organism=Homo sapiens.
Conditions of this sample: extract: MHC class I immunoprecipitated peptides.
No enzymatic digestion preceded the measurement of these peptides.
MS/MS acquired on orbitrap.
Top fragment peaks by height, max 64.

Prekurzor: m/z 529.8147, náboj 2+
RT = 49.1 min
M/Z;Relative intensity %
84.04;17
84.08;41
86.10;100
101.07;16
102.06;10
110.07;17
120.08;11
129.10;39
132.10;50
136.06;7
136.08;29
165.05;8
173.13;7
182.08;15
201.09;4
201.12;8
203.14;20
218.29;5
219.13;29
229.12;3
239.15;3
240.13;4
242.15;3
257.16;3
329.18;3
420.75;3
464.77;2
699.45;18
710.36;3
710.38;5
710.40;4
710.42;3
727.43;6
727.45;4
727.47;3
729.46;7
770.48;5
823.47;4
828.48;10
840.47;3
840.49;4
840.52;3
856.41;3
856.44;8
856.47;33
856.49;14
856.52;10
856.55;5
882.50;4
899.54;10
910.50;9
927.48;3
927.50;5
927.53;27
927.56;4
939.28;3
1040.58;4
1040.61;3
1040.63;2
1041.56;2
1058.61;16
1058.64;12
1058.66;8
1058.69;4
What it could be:
* KQKVDLQSL, 90%
Elemental formula: C46H83N13O15; Theoretical neutral mass: 1057.6132 Da; Matched intensity: 44%; Bond coverage: 3 of 8; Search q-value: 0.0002; Protein match: Protein dpy-30 homolog (DPY30, Q9C005); Order not fixed by the main ion series: K1-Q2, K3-Q7
Annotation: imm. L/I (86.10) | y1 (132.10) | imm. K-NH3 (84.08) | y2 (219.13) | b8 (927.53) | imm. Q-NH3 (84.04) | imm. Q (101.07) | b8-NH3 (910.50) | y2-H2O (201.12) | b7-NH3 (823.47) | b7 (840.49) | b2-NH3 (240.13) | b2-H2O (239.15) | b7(2+) (420.75) | y3-H2O (329.18) | b2 (257.16)